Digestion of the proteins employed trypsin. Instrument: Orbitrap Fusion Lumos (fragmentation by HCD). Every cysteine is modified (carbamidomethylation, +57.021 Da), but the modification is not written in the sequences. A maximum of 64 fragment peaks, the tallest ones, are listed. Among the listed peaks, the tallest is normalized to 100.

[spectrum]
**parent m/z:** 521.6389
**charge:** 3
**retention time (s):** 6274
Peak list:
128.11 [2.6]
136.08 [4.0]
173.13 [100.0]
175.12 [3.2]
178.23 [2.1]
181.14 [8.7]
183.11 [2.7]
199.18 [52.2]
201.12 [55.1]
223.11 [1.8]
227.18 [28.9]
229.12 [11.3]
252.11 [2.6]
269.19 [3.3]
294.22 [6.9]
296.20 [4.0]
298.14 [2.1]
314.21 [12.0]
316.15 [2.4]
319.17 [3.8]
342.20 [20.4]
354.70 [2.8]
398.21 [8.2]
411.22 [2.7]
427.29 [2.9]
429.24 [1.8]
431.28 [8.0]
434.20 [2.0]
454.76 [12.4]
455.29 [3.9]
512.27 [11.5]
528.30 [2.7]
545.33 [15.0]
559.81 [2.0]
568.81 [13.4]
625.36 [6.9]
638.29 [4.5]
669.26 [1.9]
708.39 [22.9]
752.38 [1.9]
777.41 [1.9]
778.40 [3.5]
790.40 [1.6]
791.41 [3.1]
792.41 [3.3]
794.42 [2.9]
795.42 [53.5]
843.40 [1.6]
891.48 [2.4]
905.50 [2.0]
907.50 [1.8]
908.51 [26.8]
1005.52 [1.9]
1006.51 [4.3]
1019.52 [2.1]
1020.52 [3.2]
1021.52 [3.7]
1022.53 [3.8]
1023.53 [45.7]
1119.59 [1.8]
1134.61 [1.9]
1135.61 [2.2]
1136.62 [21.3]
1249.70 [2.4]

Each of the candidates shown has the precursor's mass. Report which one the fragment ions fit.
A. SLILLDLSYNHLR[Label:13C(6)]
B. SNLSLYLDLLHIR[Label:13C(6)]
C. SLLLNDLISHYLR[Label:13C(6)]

A - SLILLDLSYNHLR[Label:13C(6)]. Matches among the b and y ions: 19 for A, 3 for B and 9 for C.

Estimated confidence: 99%
Peak annotations:
181.14	y1
294.22	y2
431.28	y3
545.33	y4
708.39	y5
354.70	y5^2+
795.42	y6
398.21	y6^2+
908.51	y7
454.76	y7^2+
1023.53	y8
512.27	y8^2+
1136.62	y9
568.81	y9^2+
1249.70	y10
625.36	y10^2+
201.12	b2
314.21	b3
427.29	b4
528.30	y4-NH3
777.41	y6-H2O
778.40	y6-NH3
891.48	y7-NH3
1005.52	y8-H2O
1006.51	y8-NH3
1119.59	y9-NH3
559.81	y9-H2O^2+
183.11	b2-H2O
296.20	b3-H2O
173.13	a2
199.18	LI-CO internal
227.18	LI internal
229.12	LD internal
252.11	NH internal
298.14	DLS-H2O internal
316.15	DLS internal
342.20	LLD internal
429.24	LDLS internal
455.29	ILLD internal
136.08	imm Y